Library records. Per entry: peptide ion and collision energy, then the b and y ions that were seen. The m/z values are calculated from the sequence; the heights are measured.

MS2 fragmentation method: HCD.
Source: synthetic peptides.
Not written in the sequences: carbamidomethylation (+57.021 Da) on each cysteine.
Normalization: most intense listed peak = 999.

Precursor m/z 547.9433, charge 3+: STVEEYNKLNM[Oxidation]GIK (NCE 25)
147.113 = 40 y1
189.087 = 210 b2
288.155 = 10 b3
410.241 = 10 y7²⁺
417.198 = 10 b4
467.263 = 30 y8²⁺
476.225 = 10 b8²⁺
548.795 = 120 y9²⁺
578.297 = 30 y5
613.316 = 230 y10²⁺
677.837 = 689 y11²⁺
691.381 = 40 y6
727.371 = 999 y12²⁺
777.895 = 70 y13²⁺
819.476 = 10 y7
933.519 = 10 y8
1096.582 = 10 y9

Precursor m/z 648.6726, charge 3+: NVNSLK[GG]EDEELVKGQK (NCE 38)
147.113 = 490 y1
214.119 = 519 b2
328.162 = 200 b3
332.193 = 979 y3
460.288 = 999 y4
559.356 = 509 y5
672.440 = 360 y6
708.870 = 250 y11²⁺
801.483 = 250 y7
808.928 = 190 y13²⁺
930.525 = 260 y8
1045.552 = 519 y9
1174.595 = 559 y10

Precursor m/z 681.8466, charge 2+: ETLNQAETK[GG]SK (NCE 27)
147.113 = 60 y1
231.098 = 160 b2
234.145 = 280 y2
344.182 = 50 b3
453.238 = 60 y7²⁺
458.225 = 80 b4
476.283 = 130 y3
510.259 = 180 y8²⁺
566.801 = 360 y9²⁺
577.330 = 380 y4
586.283 = 100 b5
617.325 = 90 y10²⁺
657.320 = 60 b6
706.373 = 539 y5
777.410 = 999 y6
786.363 = 40 b7
905.469 = 500 y7
1019.512 = 729 y8
1129.548 = 40 b9
1132.596 = 180 y9

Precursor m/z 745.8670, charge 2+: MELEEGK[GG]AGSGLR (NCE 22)
175.119 = 160 y1
261.090 = 420 b2
345.224 = 110 y3
374.174 = 230 b3
432.257 = 60 y4
489.278 = 460 y5
503.217 = 240 b4
559.283 = 160 y10²⁺
560.315 = 500 y6
615.826 = 999 y11²⁺
632.260 = 160 b5
680.347 = 220 y12²⁺
802.453 = 150 y7
859.474 = 659 y8
931.419 = 330 b7
988.517 = 679 y9
1002.456 = 280 b8
1059.478 = 80 b9
1117.560 = 400 y10
1146.510 = 80 b10
1230.644 = 230 y11
1316.615 = 100 b12

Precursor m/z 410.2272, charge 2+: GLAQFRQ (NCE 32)
147.076 = 70 y1
171.113 = 340 b2
242.150 = 30 b3
303.178 = 80 y2
450.246 = 460 y3
578.305 = 370 y4
649.342 = 999 y5
673.378 = 20 b6

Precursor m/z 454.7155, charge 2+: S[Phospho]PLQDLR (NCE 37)
175.119 = 230 y1
288.203 = 999 y2
371.216 = 40 y6²⁺
378.142 = 20 b3
403.230 = 120 y3
531.289 = 579 y4
644.373 = 260 y5
741.425 = 60 y6

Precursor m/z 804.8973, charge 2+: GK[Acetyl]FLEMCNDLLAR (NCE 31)
175.119 = 120 y1
228.134 = 999 b2
246.156 = 150 y2
359.240 = 110 y3
375.203 = 639 b3
472.324 = 200 y4
488.287 = 50 b4
496.736 = 20 y8²⁺
587.351 = 70 y5
617.329 = 40 b5
691.334 = 10 y11²⁺
701.394 = 160 y6
748.370 = 10 b6
861.425 = 480 y7
992.465 = 749 y8
1121.508 = 939 y9
1234.592 = 659 y10
1363.638 = 20 b11
1381.660 = 579 y11

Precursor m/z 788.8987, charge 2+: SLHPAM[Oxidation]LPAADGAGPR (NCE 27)
329.193 = 20 y3
338.182 = 939 b3
457.252 = 200 y5
506.272 = 40 b5
620.311 = 310 y13²⁺
653.308 = 70 b6
688.841 = 490 y14²⁺
766.392 = 130 b7
811.406 = 290 y9
924.490 = 70 y10
1071.525 = 50 y11
1120.546 = 60 b11
1142.562 = 90 y12
1239.615 = 999 y13

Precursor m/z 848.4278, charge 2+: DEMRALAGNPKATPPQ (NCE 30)
147.076 = 30 y1
244.129 = 210 y2
341.182 = 999 y3
442.230 = 80 y4
532.218 = 10 b4
627.817 = 50 b12²⁺
678.340 = 80 b13²⁺
716.340 = 20 b6
726.393 = 40 y14²⁺
726.867 = 50 b14²⁺
738.414 = 30 y7
775.393 = 20 b15²⁺
787.377 = 30 b7
790.914 = 30 y15²⁺
844.398 = 20 b8
958.441 = 130 b9
1183.589 = 60 b11
1254.626 = 70 b12
1355.674 = 280 b13

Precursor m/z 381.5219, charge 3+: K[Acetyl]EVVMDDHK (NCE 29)
142.589 = 50 y2²⁺
147.113 = 80 y1
200.103 = 110 y3²⁺
257.616 = 30 y4²⁺
284.172 = 440 y2
300.155 = 659 b2
323.137 = 50 y5²⁺
372.671 = 40 y6²⁺
399.224 = 999 b3
422.205 = 10 y7²⁺
498.292 = 180 b4
514.226 = 529 y4
645.266 = 460 y5
744.334 = 120 y6

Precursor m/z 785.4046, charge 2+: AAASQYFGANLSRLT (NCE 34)
120.066 = 10 y1
143.081 = 519 b2
214.119 = 310 b3
233.150 = 20 y2
301.151 = 150 b4
389.251 = 90 y3
429.209 = 80 b5
476.283 = 220 y4
589.367 = 130 y5
592.273 = 60 b6
703.410 = 240 y6
774.447 = 180 y7
831.468 = 989 y8
978.537 = 999 y9
1141.600 = 699 y10
1269.659 = 150 y11
1356.691 = 120 y12
1427.728 = 50 y13

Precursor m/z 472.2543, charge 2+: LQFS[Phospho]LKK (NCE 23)
147.113 = 270 y1
242.150 = 999 b2
275.208 = 60 y2
388.292 = 50 y3
389.218 = 50 b3
415.712 = 100 y6²⁺
555.290 = 110 y4
702.359 = 739 y5
797.396 = 50 b6
830.417 = 110 y6

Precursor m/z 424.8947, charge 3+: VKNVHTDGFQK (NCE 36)
147.113 = 895 y1
228.171 = 104 b2
240.134 = 571 y4²⁺
275.171 = 246 y2
289.674 = 39 b5²⁺
342.214 = 311 b3
348.172 = 39 y6²⁺
416.701 = 311 y7²⁺
422.240 = 130 y3
426.222 = 52 b8²⁺
441.282 = 39 b4
466.235 = 39 y8²⁺
479.261 = 999 y4
523.257 = 52 y9²⁺
587.304 = 104 y10²⁺
594.288 = 545 y5
695.336 = 869 y6
832.395 = 597 y7
851.437 = 52 b8
931.463 = 143 y8
1045.506 = 91 y9